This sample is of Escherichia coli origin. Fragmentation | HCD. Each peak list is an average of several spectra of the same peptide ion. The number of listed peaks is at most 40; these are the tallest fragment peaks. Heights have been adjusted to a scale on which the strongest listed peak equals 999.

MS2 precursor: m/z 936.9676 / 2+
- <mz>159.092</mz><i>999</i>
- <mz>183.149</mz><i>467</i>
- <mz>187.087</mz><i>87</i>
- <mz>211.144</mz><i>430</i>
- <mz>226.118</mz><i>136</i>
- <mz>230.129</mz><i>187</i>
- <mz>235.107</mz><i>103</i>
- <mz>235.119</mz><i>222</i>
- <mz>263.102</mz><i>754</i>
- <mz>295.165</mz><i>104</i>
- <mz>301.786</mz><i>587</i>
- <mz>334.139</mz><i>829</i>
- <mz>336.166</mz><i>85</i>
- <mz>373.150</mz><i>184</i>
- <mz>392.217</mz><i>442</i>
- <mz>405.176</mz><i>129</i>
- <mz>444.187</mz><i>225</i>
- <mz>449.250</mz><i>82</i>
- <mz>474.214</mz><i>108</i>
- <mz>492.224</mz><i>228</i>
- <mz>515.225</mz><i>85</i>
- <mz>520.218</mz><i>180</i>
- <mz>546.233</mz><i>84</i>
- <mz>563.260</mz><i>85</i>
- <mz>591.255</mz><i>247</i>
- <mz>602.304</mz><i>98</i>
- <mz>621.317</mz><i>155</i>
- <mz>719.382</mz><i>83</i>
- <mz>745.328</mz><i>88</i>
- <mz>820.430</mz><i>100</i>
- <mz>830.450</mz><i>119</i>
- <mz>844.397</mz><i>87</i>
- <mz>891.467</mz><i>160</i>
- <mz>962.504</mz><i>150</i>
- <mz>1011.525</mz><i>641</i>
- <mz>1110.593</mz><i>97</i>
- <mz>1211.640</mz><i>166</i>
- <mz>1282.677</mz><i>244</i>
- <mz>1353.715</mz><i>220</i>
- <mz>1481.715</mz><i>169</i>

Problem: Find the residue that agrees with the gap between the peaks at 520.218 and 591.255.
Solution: The peaks are 71.037 apart, matching alanine (A) with residue mass 71.037.

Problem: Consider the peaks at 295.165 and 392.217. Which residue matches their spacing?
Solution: The peaks are 97.052 apart, matching proline (P) with residue mass 97.053.

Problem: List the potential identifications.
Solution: FDAWAATVPHTIGNPLY [near certain]

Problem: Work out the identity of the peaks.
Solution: 159.092: imm(W), 183.149: internal PL-CO, 211.144: internal PL, 235.107: a_2, 235.119: internal PH, 263.102: b_2, 295.165: y_2, 334.139: b_3, 336.166: internal PHT, 373.150: internal DAW, 392.217: y_3, 444.187: internal DAWA, 449.250: internal PHTI, 492.224: a_4, 520.218: b_4, 563.260: a_5, 591.255: b_5, 745.328: b_7-H2O, 844.397: b_8-H2O, 1011.525: y_9, 1110.593: y_10, 1211.640: y_11, 1282.677: y_12, 1353.715: y_13, 1481.715: b_14

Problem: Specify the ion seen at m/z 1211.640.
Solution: The peak at m/z 1211.640 comes from y_11, that is, the last 11 residues (TVPHTIGNPLY), charge 1+.

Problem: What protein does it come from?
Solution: Uronate isomerase (uxaC, P0A8G3), residues 85 to 101.

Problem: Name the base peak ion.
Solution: The annotation at m/z 159.092 is imm(W), which stands for the immonium ion of tryptophan.

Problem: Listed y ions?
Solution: y2, y3, y9, y10, y11, y12 and y13.